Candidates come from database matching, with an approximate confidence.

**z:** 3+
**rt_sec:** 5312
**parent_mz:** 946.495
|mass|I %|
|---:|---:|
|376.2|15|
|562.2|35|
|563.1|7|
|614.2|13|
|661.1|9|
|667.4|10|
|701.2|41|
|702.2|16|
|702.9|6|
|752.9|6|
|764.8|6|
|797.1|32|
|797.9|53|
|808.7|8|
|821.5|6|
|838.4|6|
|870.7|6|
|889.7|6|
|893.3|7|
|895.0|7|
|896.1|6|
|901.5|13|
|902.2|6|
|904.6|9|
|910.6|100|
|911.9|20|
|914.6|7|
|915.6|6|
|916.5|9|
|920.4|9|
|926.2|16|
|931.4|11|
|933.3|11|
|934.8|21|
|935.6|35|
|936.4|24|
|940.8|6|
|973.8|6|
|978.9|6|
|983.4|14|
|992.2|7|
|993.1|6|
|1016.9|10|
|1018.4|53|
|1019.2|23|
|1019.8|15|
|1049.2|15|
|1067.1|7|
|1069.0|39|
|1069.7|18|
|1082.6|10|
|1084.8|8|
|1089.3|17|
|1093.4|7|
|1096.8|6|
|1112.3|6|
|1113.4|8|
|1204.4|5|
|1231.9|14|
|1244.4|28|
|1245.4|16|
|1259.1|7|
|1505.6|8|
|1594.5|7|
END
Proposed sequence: (+229.16)-GTILSPGYPEPYGNNLNC(+57.02)VWK(+229.16)
Probability correct: 99%
Alternatives: nothing close
Chemical formula: C124[13C]8H199N29[15N]2O36S; Monoisotopic mass: 2836.4624 Da; Intensity explained: 59%; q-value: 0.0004; Measured neutral mass: 2836.463 Da; Stretches of unproven order: G1-L4, P6-G7, P9-E10, P11-Y12, G13-L16
Marked peaks:
376.2  y1
562.2  y2
563.1  y2 M+1
614.2  b4
661.1  y3
667.4  y9^2
701.2  b5
702.2  b5 M+1
752.9  b12^2
797.9  y11^2
821.5  y4
901.5  y13-18^2
910.6  y13^2
935.6  y5
983.4  y14-17^2 or y14-18^2
992.2  y14^2
1018.4  b8
1019.2  b8 M+1
1069.0  y16^2
1089.3  b18^2
1112.3  y17^2
1231.9  b20^2
1244.4  b10
1245.4  b10 M+1

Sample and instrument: Organism: Mus musculus. Proteins were cut into peptides with trypsin. Precursor fragmentation: CID. Expect fragment mass errors of up to 0.5 m/z.